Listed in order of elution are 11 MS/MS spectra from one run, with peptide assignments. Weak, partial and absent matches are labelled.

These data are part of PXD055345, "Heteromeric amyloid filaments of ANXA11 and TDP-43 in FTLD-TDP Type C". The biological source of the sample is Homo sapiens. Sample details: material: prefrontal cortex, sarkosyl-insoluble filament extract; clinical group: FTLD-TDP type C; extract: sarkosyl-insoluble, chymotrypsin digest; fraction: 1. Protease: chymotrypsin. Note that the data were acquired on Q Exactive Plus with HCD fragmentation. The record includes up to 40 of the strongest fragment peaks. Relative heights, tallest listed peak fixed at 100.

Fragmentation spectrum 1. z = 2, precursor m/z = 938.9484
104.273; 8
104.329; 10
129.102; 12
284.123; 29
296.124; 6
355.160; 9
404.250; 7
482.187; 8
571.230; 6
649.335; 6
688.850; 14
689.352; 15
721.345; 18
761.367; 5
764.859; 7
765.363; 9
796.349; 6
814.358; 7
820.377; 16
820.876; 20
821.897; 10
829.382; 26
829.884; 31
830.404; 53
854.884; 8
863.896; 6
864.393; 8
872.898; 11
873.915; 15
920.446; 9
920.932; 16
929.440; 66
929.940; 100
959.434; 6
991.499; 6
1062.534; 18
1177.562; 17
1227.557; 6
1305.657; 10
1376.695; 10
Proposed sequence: ESPADAKDAARDMNGKSL as its M+1 isotope (prob. 0.99)
Mods: none
Formula: C75H126N24O30S
Neutral mass: 1875.882 Da (M+1 peak)
Stretches of unproven order: P3-D5, A10-D12, M13-N14, G15-K16
Matched peaks:
104.273; 8 <?>
104.329; 10 <?>
129.102; 12 <?>
284.123; 29 <int PAD>
296.124; 6 <b3-H2O>
355.160; 9 <int PADA>
404.250; 7 <y4>
482.187; 8 <b5-H2O>
571.230; 6 <b6>
649.335; 6 <y6>
688.850; 14 <y13++>
689.352; 15 <y13++ iso1>
721.345; 18 <?>
761.367; 5 <?>
764.859; 7 <?>
765.363; 9 <?>
796.349; 6 <b8-H2O>
814.358; 7 <b8>
820.377; 16 <b16-H2O++>
820.876; 20 <b16-NH3++>
821.897; 10 <y16-NH3++>
829.382; 26 <b16++>
829.884; 31 <b16++ iso1>
830.404; 53 <y16++>
854.884; 8 <?>
863.896; 6 <b17-H2O++>
864.393; 8 <b17-NH3++>
872.898; 11 <b17++>
873.915; 15 <y17++>
920.446; 9 <?>
920.932; 16 <?>
929.440; 66 <precursor-H2O++>
929.940; 100 <precursor-NH3++>
959.434; 6 <?>
991.499; 6 <y9>
1062.534; 18 <y10>
1177.562; 17 <y11>
1227.557; 6 <b12>
1305.657; 10 <y12>
1376.695; 10 <y13>

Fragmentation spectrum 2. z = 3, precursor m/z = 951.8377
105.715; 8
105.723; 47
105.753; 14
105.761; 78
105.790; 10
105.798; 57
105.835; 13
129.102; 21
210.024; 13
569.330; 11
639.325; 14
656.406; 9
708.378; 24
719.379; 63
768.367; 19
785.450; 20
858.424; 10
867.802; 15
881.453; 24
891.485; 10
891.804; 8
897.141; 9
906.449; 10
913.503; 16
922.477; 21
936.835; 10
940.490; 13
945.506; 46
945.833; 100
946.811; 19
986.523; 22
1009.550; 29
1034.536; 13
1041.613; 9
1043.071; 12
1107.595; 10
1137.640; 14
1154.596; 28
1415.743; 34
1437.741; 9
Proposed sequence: RVISSIEQKTSADGNEKKIEMVRAY as its M+1 isotope (prob. 0.90)
Mods: none
Formula: C121H206N36O41S
Protein: 14-3-3 protein gamma (YWHAG, P61981)
Neutral mass: 2852.491 Da (M+1 peak)
Stretches of unproven order: R1-I6, T10-D13, G14-E16, M21-Y25
Matched peaks:
105.715; 8 <?>
105.723; 47 <?>
105.753; 14 <?>
105.761; 78 <?>
105.790; 10 <?>
105.798; 57 <?>
105.835; 13 <?>
129.102; 21 <?>
210.024; 13 <?>
569.330; 11 <y9++>
639.325; 14 <y5>
656.406; 9 <b6>
708.378; 24 <b13++>
719.379; 63 <y12++>
768.367; 19 <y6>
785.450; 20 <b7>
858.424; 10 <b16++>
867.802; 15 <?>
881.453; 24 <y7>
891.485; 10 <?>
891.804; 8 <?>
897.141; 9 <?>
906.449; 10 <y16++>
913.503; 16 <b8>
922.477; 21 <b17++>
936.835; 10 <?>
940.490; 13 <?>
945.506; 46 <precursor-H2O+++>
945.833; 100 <precursor-NH3+++>
946.811; 19 <?>
986.523; 22 <b18++>
1009.550; 29 <y8>
1034.536; 13 <y18++>
1041.613; 9 <b9>
1043.071; 12 <b19++>
1107.595; 10 <b20++>
1137.640; 14 <y9>
1154.596; 28 <?>
1415.743; 34 <b13>
1437.741; 9 <y12>

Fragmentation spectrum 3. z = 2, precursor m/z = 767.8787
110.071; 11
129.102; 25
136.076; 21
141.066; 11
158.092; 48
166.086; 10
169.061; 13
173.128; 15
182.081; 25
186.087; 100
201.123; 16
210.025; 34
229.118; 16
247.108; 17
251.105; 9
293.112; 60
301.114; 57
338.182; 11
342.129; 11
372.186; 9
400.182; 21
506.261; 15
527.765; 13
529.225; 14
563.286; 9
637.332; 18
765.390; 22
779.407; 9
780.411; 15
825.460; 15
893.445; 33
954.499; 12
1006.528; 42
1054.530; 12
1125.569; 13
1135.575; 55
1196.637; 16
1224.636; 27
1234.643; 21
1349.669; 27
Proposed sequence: NADVELQQRAVEY (prob. 0.99)
Mods: none
Formula: C65H103N19O24
Neutral mass: 1533.743 Da
Specificity: one end was not made by the enzyme
Stretches of unproven order: N1-A2
Matched peaks:
110.071; 11 <?>
129.102; 25 <?>
136.076; 21 <Imm-Y>
141.066; 11 <?>
158.092; 48 <a2>
166.086; 10 <?>
169.061; 13 <b2-NH3>
173.128; 15 <?>
182.081; 25 <y1>
186.087; 100 <b2>
201.123; 16 <int VE-CO>
210.025; 34 <?>
229.118; 16 <int VE>
247.108; 17 <?>
251.105; 9 <?>
293.112; 60 <y2-H2O>
301.114; 57 <b3>
338.182; 11 <?>
342.129; 11 <?>
372.186; 9 <a4>
400.182; 21 <b4>
506.261; 15 <?>
527.765; 13 <b9++>
529.225; 14 <b5>
563.286; 9 <b10++>
637.332; 18 <y5>
765.390; 22 <y6>
779.407; 9 <?>
780.411; 15 <?>
825.460; 15 <?>
893.445; 33 <y7>
954.499; 12 <?>
1006.528; 42 <y8>
1054.530; 12 <b9>
1125.569; 13 <b10>
1135.575; 55 <y9>
1196.637; 16 <a11>
1224.636; 27 <b11>
1234.643; 21 <y10>
1349.669; 27 <y11>

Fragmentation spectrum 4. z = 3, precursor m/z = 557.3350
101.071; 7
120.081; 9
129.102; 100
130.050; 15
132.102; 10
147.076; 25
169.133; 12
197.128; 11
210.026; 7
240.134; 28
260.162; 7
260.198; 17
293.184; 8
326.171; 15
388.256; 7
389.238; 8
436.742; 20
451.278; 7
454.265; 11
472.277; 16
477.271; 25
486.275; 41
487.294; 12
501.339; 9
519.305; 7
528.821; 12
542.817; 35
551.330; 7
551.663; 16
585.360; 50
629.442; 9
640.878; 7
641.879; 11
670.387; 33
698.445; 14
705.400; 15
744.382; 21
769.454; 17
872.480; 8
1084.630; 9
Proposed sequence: KRMNVDKVIPVEKL as its M+1 isotope (prob. 0.99)
Mods: none
Formula: C74H133N21O20S
Protein: Microtubule-associated protein RP/EB family member 2 (MAPRE2, Q15555)
Neutral mass: 1668.983 Da (M+1 peak)
Stretches of unproven order: K1-D6, P10-V11
Matched peaks:
101.071; 7 <?>
120.081; 9 <?>
129.102; 100 <?>
130.050; 15 <?>
132.102; 10 <y1>
147.076; 25 <?>
169.133; 12 <int PV-CO>
197.128; 11 <int PV>
210.026; 7 <?>
240.134; 28 <?>
260.162; 7 <?>
260.198; 17 <y2>
293.184; 8 <y5++>
326.171; 15 <int PVE>
388.256; 7 <?>
389.238; 8 <y3>
436.742; 20 <b7++>
451.278; 7 <?>
454.265; 11 <int PVEK>
472.277; 16 <?>
477.271; 25 <b8-H2O++>
486.275; 41 <b8++>
487.294; 12 <?>
501.339; 9 <?>
519.305; 7 <?>
528.821; 12 <?>
542.817; 35 <b9++>
551.330; 7 <?>
551.663; 16 <?>
585.360; 50 <y5>
629.442; 9 <?>
640.878; 7 <b11++>
641.879; 11 <?>
670.387; 33 <?>
698.445; 14 <y6>
705.400; 15 <b12++>
744.382; 21 <b6>
769.454; 17 <b13++>
872.480; 8 <b7>
1084.630; 9 <b9>

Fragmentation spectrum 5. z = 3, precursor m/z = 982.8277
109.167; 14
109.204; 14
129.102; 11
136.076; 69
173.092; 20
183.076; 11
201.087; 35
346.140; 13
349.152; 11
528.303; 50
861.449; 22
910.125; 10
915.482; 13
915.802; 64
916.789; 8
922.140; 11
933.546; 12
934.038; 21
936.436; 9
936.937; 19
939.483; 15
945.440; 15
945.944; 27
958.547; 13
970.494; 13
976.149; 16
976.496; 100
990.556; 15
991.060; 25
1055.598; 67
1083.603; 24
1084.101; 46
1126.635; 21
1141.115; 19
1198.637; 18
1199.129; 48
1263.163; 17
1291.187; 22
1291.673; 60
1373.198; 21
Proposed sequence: EAYGQDDWNGTRPSLKAPPARPVKGAY as its M+2 isotope (prob. 0.80) or EAYGQ[+0.9840]DDWNGTRPSLKAPPARPVKGAY as its M+1 isotope (prob. 0.05)
Protein: KH domain-containing, RNA-binding, signal transduction-associated protein 1 (KHDRBS1, Q07666)
Neutral mass: 2945.461 Da (M+2 peak)
Matched peaks for the leading candidate:
109.167; 14 <?>
109.204; 14 <?>
129.102; 11 <?>
136.076; 69 <Imm-Y>
173.092; 20 <a2>
183.076; 11 <b2-H2O>
201.087; 35 <b2>
346.140; 13 <b3-H2O>
349.152; 11 <int YGQ>
528.303; 50 <y10++>
861.449; 22 <?>
910.125; 10 <?>
915.482; 13 <?>
915.802; 64 <?>
916.789; 8 <?>
922.140; 11 <?>
933.546; 12 <y18++>
934.038; 21 <?>
936.436; 9 <b17-H2O++>
936.937; 19 <b17-NH3++>
939.483; 15 <?>
945.440; 15 <b17++>
945.944; 27 <b17++ iso1>
958.547; 13 <y9>
970.494; 13 <?>
976.149; 16 <precursor-H2O+++>
976.496; 100 <precursor-NH3+++>
990.556; 15 <y19++>
991.060; 25 <y19++ iso1>
1055.598; 67 <y10>
1083.603; 24 <y20++>
1084.101; 46 <y20++ iso1>
1126.635; 21 <y11>
1141.115; 19 <y21++>
1198.637; 18 <y22++>
1199.129; 48 <y22++ iso1>
1263.163; 17 <?>
1291.187; 22 <?>
1291.673; 60 <?>
1373.198; 21 <b26-H2O++>

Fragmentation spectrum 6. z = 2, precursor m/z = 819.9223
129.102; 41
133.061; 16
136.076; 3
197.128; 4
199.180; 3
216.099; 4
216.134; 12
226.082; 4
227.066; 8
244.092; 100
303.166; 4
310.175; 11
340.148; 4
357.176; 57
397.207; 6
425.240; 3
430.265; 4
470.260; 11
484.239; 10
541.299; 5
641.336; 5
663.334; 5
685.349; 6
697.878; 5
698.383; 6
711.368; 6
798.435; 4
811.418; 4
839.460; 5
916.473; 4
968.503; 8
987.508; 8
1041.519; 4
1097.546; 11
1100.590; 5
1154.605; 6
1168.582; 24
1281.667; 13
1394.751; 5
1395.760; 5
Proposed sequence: DQLLAEEKNISSKY as its M+1 isotope (prob. 0.99)
Mods: none
Formula: C71H116N18O26
Protein: Myosin-11 (MYH11, P35749)
Neutral mass: 1637.830 Da (M+1 peak)
Stretches of unproven order: D1-Q2, K13-Y14
Matched peaks:
129.102; 41 <?>
133.061; 16 <?>
136.076; 3 <Imm-Y>
197.128; 4 <?>
199.180; 3 <?>
216.099; 4 <a2>
216.134; 12 <int SK>
226.082; 4 <b2-H2O>
227.066; 8 <b2-NH3>
244.092; 100 <b2>
303.166; 4 <int SSK>
310.175; 11 <y2>
340.148; 4 <b3-NH3>
357.176; 57 <b3>
397.207; 6 <y3>
425.240; 3 <?>
430.265; 4 <?>
470.260; 11 <b4>
484.239; 10 <y4>
541.299; 5 <b5>
641.336; 5 <y11++>
663.334; 5 <?>
685.349; 6 <?>
697.878; 5 <y12++>
698.383; 6 <y12++ iso1>
711.368; 6 <y6>
798.435; 4 <?>
811.418; 4 <?>
839.460; 5 <y7>
916.473; 4 <?>
968.503; 8 <y8>
987.508; 8 <?>
1041.519; 4 <b9>
1097.546; 11 <y9>
1100.590; 5 <?>
1154.605; 6 <b10>
1168.582; 24 <y10>
1281.667; 13 <y11>
1394.751; 5 <y12>
1395.760; 5 <y12 iso1>

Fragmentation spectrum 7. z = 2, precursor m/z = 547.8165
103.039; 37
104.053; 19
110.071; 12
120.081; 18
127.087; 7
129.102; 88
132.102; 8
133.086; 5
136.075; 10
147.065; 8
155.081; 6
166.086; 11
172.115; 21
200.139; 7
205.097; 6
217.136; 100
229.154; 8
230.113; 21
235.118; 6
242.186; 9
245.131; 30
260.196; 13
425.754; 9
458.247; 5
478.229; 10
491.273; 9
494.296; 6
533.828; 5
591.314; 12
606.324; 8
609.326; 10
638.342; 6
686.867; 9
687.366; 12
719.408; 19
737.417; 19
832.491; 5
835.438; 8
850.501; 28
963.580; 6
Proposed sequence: MILKDYAKL (prob. 0.99)
Mods: none
Formula: C51H87N11O13S
Protein: Peroxisomal multifunctional enzyme type 2 (HSD17B4, P51659)
Neutral mass: 1093.618 Da
Specificity: one end was not made by the enzyme
Stretches of unproven order: Y6-A7
Matched peaks:
103.039; 37 <?>
104.053; 19 <Imm-M>
110.071; 12 <?>
120.081; 18 <?>
127.087; 7 <?>
129.102; 88 <?>
132.102; 8 <y1>
133.086; 5 <?>
136.075; 10 <Imm-Y>
147.065; 8 <?>
155.081; 6 <?>
166.086; 11 <?>
172.115; 21 <?>
200.139; 7 <int AK>
205.097; 6 <?>
217.136; 100 <a2>
229.154; 8 <?>
230.113; 21 <?>
235.118; 6 <?>
242.186; 9 <y2-H2O>
245.131; 30 <b2>
260.196; 13 <y2>
425.754; 9 <y7++>
458.247; 5 <?>
478.229; 10 <int KDYA>
491.273; 9 <?>
494.296; 6 <y4>
533.828; 5 <?>
591.314; 12 <y5-H2O>
606.324; 8 <?>
609.326; 10 <y5>
638.342; 6 <?>
686.867; 9 <?>
687.366; 12 <?>
719.408; 19 <y6-H2O>
737.417; 19 <y6>
832.491; 5 <y7-H2O>
835.438; 8 <b7>
850.501; 28 <y7>
963.580; 6 <y8>

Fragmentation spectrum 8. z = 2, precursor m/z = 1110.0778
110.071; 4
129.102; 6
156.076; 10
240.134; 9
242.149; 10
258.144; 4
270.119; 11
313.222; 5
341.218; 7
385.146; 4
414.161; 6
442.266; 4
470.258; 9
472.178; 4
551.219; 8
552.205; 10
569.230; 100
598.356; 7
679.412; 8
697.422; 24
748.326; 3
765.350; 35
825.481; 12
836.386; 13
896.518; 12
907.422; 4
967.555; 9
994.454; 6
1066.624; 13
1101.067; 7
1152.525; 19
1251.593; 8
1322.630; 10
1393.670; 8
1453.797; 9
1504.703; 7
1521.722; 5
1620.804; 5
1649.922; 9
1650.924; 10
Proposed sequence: AGLVEKVQAAVGTSAAPVPSDNH as its M+1 isotope (prob. 0.99)
Mods: none
Formula: C95H156N28O33
Protein: Apolipoprotein E (APOE, P02649)
Neutral mass: 2218.141 Da (M+1 peak)
Stretches of unproven order: A1-L3, G12-T13, P17-V18
Matched peaks:
110.071; 4 <Imm-H>
129.102; 6 <?>
156.076; 10 <y1>
240.134; 9 <int AAP>
242.149; 10 <b3>
258.144; 4 <int EK>
270.119; 11 <y2>
313.222; 5 <a4>
341.218; 7 <b4>
385.146; 4 <y3>
414.161; 6 <int PSDN>
442.266; 4 <a5>
470.258; 9 <b5>
472.178; 4 <y4>
551.219; 8 <y5-H2O>
552.205; 10 <y5-NH3>
569.230; 100 <y5>
598.356; 7 <b6>
679.412; 8 <b7-H2O>
697.422; 24 <b7>
748.326; 3 <y7-NH3>
765.350; 35 <y7>
825.481; 12 <b8>
836.386; 13 <y8>
896.518; 12 <b9>
907.422; 4 <y9>
967.555; 9 <b10>
994.454; 6 <y10>
1066.624; 13 <b11>
1101.067; 7 <precursor-NH3++>
1152.525; 19 <y12>
1251.593; 8 <y13>
1322.630; 10 <y14>
1393.670; 8 <y15>
1453.797; 9 <b16>
1504.703; 7 <y16-NH3>
1521.722; 5 <y16>
1620.804; 5 <y17>
1649.922; 9 <b18>
1650.924; 10 <b18 iso1>

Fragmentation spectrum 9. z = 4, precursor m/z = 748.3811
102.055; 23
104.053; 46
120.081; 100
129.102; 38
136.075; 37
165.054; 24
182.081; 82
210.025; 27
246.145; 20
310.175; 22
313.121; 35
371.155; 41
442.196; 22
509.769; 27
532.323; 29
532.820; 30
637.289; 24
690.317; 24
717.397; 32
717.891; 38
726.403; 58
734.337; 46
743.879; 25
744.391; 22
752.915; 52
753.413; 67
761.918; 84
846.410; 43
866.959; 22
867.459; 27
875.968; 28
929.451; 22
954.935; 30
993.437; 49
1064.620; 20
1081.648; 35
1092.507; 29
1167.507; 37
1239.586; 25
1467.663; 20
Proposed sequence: QGGAKRVIISAPSADAPMFVM[+15.9949]GVNHEKY as its M+1 isotope (prob. 0.90)
Mods: oxidation on M21
Formula: C131H209N37O39S2
Protein: Glyceraldehyde-3-phosphate dehydrogenase (GAPDH, P04406)
Neutral mass: 2989.495 Da (M+1 peak)
Stretches of unproven order: Q1-A11, P12-D15, P17-M18, G22-V23, N24-E26
Matched peaks:
102.055; 23 <Imm-E>
104.053; 46 <Imm-M>
120.081; 100 <Imm-F>
129.102; 38 <?>
136.075; 37 <Imm-Y>
165.054; 24 <?>
182.081; 82 <y1>
210.025; 27 <?>
246.145; 20 <?>
310.175; 22 <y2>
313.121; 35 <?>
371.155; 41 <int PSAD>
442.196; 22 <?>
509.769; 27 <?>
532.323; 29 <b11-H2O++>
532.820; 30 <b11-NH3++>
637.289; 24 <?>
690.317; 24 <y5>
717.397; 32 <b15-H2O++>
717.891; 38 <b15-NH3++>
726.403; 58 <b15++>
734.337; 46 <y12++>
743.879; 25 <precursor-NH3++++>
744.391; 22 <?>
752.915; 52 <b16-H2O++>
753.413; 67 <b16-NH3++>
761.918; 84 <b16++>
846.410; 43 <y7>
866.959; 22 <b18-H2O++>
867.459; 27 <b18-NH3++>
875.968; 28 <b18++>
929.451; 22 <y8-CH4SO>
954.935; 30 <y17++>
993.437; 49 <y8>
1064.620; 20 <b11-NH3>
1081.648; 35 <b11>
1092.507; 29 <y9>
1167.507; 37 <?>
1239.586; 25 <y10>
1467.663; 20 <y12>

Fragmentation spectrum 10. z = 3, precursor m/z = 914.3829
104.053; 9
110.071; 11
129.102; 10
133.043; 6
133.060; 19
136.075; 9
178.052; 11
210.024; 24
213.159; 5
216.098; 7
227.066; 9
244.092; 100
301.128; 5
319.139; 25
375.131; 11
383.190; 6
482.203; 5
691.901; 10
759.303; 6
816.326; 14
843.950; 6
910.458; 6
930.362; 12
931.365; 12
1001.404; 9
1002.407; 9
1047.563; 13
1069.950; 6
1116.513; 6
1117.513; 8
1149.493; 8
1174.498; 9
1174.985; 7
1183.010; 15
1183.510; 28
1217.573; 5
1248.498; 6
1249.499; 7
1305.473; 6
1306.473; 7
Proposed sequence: DQMPEPRYVVSMGSC[+57.0215]AN[+0.9840]GGGYYHY as its M+2 isotope (prob. 0.90)
Mods: carbamidomethylation on C15 and deamidation on N17
Formula: C118H167N31O39S3
Protein: NADH dehydrogenase [ubiquinone] iron-sulfur protein 7, mitochondrial (NDUFS7, O75251)
Neutral mass: 2740.127 Da (M+2 peak)
Stretches of unproven order: D1-Q2, P4-E5, P6-V9, V10-M12, G13-C15, G19-Y21, H23-Y24
Matched peaks:
104.053; 9 <Imm-M>
110.071; 11 <Imm-H>
129.102; 10 <?>
133.043; 6 <Imm-C(cam)>
133.060; 19 <?>
136.075; 9 <Imm-Y>
178.052; 11 <?>
210.024; 24 <?>
213.159; 5 <?>
216.098; 7 <a2>
227.066; 9 <b2-NH3>
244.092; 100 <b2>
301.128; 5 <y2-H2O>
319.139; 25 <y2>
375.131; 11 <b3>
383.190; 6 <?>
482.203; 5 <y3>
691.901; 10 <?>
759.303; 6 <y6>
816.326; 14 <y7>
843.950; 6 <?>
910.458; 6 <?>
930.362; 12 <?>
931.365; 12 <y8>
1001.404; 9 <?>
1002.407; 9 <y9>
1047.563; 13 <?>
1069.950; 6 <y19++>
1116.513; 6 <b9>
1117.513; 8 <b9 iso1>
1149.493; 8 <?>
1174.498; 9 <y21-NH3++>
1174.985; 7 <?>
1183.010; 15 <y21++>
1183.510; 28 <y21++ iso1>
1217.573; 5 <?>
1248.498; 6 <?>
1249.499; 7 <?>
1305.473; 6 <?>
1306.473; 7 <y12>

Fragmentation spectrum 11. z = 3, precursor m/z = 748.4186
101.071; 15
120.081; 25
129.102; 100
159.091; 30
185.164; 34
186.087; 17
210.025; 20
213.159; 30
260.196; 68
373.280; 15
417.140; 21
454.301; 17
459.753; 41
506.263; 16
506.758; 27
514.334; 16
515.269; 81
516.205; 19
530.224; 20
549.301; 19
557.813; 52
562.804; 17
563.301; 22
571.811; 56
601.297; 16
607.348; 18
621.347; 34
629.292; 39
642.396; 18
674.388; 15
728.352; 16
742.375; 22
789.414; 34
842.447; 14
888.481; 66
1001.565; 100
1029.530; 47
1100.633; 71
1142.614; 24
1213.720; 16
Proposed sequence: ASKKVQSDGQIVLVDDWIKL as its M+1 isotope (prob. 0.99)
Mods: none
Formula: C101H168N26O31
Protein: ATP-dependent RNA helicase A (DHX9, Q08211)
Neutral mass: 2242.234 Da (M+1 peak)
Stretches of unproven order: A1-V5, S7-Q10, K19-L20
Matched peaks:
101.071; 15 <Imm-Q>
120.081; 25 <?>
129.102; 100 <?>
159.091; 30 <Imm-W>
185.164; 34 <int IV-CO>
186.087; 17 <int GQ>
210.025; 20 <?>
213.159; 30 <int IV>
260.196; 68 <y2>
373.280; 15 <y3>
417.140; 21 <int DDW>
454.301; 17 <int QIVL>
459.753; 41 <?>
506.263; 16 <b10-H2O++>
506.758; 27 <b10-NH3++>
514.334; 16 <b5>
515.269; 81 <b10++>
516.205; 19 <int VDDW>
530.224; 20 <int DDWI>
549.301; 19 <?>
557.813; 52 <?>
562.804; 17 <b11-H2O++>
563.301; 22 <b11-NH3++>
571.811; 56 <b11++>
601.297; 16 <?>
607.348; 18 <?>
621.347; 34 <b12++>
629.292; 39 <?>
642.396; 18 <b6>
674.388; 15 <y5>
728.352; 16 <?>
742.375; 22 <?>
789.414; 34 <y6>
842.447; 14 <b16++>
888.481; 66 <y7>
1001.565; 100 <y8>
1029.530; 47 <b10>
1100.633; 71 <y9>
1142.614; 24 <b11>
1213.720; 16 <y10>